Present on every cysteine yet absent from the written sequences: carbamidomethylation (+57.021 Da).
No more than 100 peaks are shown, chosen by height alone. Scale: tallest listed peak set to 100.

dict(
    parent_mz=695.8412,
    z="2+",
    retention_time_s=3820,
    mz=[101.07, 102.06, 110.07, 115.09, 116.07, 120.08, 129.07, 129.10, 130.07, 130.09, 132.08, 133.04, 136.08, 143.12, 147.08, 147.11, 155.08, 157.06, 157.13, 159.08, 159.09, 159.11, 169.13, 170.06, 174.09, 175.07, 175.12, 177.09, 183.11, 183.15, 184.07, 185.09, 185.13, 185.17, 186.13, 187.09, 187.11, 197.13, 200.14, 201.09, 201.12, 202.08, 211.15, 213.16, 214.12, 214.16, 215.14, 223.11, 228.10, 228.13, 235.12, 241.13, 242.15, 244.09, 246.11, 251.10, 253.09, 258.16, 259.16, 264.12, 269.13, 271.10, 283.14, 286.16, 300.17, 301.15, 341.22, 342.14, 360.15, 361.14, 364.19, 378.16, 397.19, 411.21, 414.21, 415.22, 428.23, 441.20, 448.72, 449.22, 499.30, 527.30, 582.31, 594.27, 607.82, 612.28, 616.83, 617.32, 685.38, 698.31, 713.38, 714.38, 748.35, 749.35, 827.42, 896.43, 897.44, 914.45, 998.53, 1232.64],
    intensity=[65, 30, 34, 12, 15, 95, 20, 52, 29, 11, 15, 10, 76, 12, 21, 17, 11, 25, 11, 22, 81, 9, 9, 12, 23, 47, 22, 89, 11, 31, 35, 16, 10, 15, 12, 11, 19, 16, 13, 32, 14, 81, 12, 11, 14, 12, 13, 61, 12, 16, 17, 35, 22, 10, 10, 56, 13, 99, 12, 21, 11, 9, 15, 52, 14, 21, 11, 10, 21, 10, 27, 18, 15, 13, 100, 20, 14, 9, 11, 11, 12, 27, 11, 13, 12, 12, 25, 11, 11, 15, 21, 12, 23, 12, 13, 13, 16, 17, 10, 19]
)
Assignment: WVQLWNSVNSSA
Est. probability: 99%
Precursor error: +0.1 ppm
Matched intensity: 33%
Bonds covered: 9 of 11
Neutral mass: 1389.668 Da
Order not shown by the fragments: W1-V2, S11-A12
Explained peaks: 177.09 -> y2 | 264.12 -> y3 | 378.16 -> y4 | 286.16 -> b2 | 414.21 -> b3 | 527.30 -> b4 | 713.38 -> b5 | 827.42 -> b6 | 914.45 -> b7 | 159.08 -> y2-H2O | 246.11 -> y3-H2O | 360.15 -> y4-H2O | 361.14 -> y4-NH3 | 397.19 -> b3-NH3 | 258.16 -> a2 | 499.30 -> a4 | 685.38 -> a5 | 283.14 -> int(NSV-H2O) | 301.15 -> int(NSV) | 341.22 -> int(VQL) | 428.23 -> int(QLW) | 101.07 -> imm Q | 159.09 -> imm W | 259.16 -> a2 iso1 | 714.38 -> b5 iso1

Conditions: Recorded for this sample: organism: Arabidopsis thaliana; strain: Columbia; material: submerged culture medium; genotype: wild type; medium: B5 liquid medium with 1% sucrose; extract: Lys-C/trypsin digest. Protein digestion was performed with trypsin. The fragmentation method was HCD, and the measurements were made on Q Exactive.